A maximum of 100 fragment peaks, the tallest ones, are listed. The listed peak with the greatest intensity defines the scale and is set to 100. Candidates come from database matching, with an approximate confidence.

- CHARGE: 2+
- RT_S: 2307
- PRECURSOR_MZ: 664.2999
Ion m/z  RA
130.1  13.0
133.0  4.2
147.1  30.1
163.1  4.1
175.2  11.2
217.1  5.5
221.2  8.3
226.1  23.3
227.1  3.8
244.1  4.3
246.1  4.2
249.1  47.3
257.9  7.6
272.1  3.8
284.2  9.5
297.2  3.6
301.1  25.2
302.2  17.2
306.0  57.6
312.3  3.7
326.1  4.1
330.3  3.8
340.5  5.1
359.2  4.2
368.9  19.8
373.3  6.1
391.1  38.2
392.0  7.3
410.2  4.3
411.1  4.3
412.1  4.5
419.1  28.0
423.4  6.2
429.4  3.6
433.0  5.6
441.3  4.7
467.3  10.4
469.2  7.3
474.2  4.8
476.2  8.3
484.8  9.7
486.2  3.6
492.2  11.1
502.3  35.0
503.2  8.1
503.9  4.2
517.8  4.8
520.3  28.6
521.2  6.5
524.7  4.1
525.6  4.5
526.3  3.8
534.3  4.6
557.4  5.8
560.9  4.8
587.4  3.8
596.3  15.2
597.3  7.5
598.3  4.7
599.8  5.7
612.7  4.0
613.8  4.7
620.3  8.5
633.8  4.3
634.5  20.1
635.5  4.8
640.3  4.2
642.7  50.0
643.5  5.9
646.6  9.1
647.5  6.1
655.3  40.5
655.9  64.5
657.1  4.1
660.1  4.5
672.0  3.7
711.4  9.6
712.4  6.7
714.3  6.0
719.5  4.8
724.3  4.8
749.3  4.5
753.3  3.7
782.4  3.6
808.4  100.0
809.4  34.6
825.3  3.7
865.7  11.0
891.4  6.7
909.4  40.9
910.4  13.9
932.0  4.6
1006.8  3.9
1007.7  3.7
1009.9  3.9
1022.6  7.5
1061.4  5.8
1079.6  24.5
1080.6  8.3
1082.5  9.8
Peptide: (-17.03)-QHGLTPDEYER
Match probability: 0.99
PTMs: cyclisation to pyroglutamate on the N-terminus; Molecular formula: C57H82N16O21; Calculated monoisotopic mass: 1326.5840 Da; Explained intensity: 46%; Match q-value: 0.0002; Observed mass: 1326.585 Da
Identified fragments: y1+ at 175.2; a2+ at 221.2; b2+ at 249.1; b3+ at 306.0; b4+ at 419.1; y3+ at 467.3; b5-H2O+ at 502.3; b5+ at 520.3; b5+ M+1 at 521.2; y4+ at 596.3; y4+ M+1 at 597.3; parent-H2O++ at 655.3; y5+ at 711.4; b7-H2O+ at 714.3; y6+ at 808.4; y6+ M+1 at 809.4; y7-H2O+ at 891.4; y7+ at 909.4; y7+ M+1 at 910.4; y8+ at 1022.6; y9-H2O+ at 1061.4; y9+ at 1079.6; y9+ M+1 at 1080.6

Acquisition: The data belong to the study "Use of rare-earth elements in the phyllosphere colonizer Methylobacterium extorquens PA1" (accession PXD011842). Source species: Methylorubrum extorquens PA1. Conditions of this sample: strain: PA1; material: bacterial cells; setting: in planta (Arabidopsis thaliana phyllosphere). The digestion used trypsin. The fragmentation method was HCD, and the measurements were made on Orbitrap Fusion. Expect fragment mass errors of up to 0.5 m/z.